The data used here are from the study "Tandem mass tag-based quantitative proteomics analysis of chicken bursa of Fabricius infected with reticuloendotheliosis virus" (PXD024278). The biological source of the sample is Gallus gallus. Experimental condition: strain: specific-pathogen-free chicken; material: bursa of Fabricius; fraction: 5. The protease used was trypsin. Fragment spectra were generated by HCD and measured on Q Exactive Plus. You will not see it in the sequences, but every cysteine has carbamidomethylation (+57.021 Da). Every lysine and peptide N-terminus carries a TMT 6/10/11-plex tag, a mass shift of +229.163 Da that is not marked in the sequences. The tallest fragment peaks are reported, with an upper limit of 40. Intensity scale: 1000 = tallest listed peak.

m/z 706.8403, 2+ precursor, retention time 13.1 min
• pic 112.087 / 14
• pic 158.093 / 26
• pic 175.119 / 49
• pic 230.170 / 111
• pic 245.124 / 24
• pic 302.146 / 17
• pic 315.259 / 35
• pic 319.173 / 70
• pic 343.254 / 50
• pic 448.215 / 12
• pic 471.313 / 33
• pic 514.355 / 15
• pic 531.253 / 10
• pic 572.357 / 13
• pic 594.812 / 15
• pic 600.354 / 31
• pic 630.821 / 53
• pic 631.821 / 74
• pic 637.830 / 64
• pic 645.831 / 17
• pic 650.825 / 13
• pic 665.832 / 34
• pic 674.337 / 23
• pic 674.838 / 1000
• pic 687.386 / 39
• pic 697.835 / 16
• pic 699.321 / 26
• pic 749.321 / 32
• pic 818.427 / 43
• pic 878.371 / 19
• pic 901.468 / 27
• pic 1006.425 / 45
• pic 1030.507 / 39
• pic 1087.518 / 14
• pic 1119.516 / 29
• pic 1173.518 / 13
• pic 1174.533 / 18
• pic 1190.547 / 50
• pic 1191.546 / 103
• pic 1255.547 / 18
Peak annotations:
y1 +R: 175.119
y3 +GS: 319.173
y4 +E: 448.215
b1 +L: 343.254
b2 +Q: 471.313
b3 +E: 600.354
b4 +S: 687.386
b5 +M: 818.427
y1-NH3: 158.093
y2-NH3: 245.124
y3-NH3: 302.146
y5-CH4SO: 531.253
y7-CH4SO: 749.321
y8-CH4SO: 878.371
y9-CH4SO: 1006.425
b6-CH4SO: 901.468
b7-CH4SO: 1030.507
a1: 315.259
a3: 572.357
p-CH4SO++: 674.838
p-H2O++: 697.835
immonium R-NH3: 112.087
cleaved tag: 230.170
Putative IDs: {"LQESMM[Oxidation]EGSR": 0.90, "LQESM[Oxidation]MEGSR": 0.10}
The peaks do not settle the modification site.
Chemical formula: C53[13C]4H98N15[15N]O21S2
Mass error: +1.6 ppm
Matched intensity: 75%
Backbone bonds with an ion: 8 of 9
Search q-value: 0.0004
Neutral mass: 1411.666 Da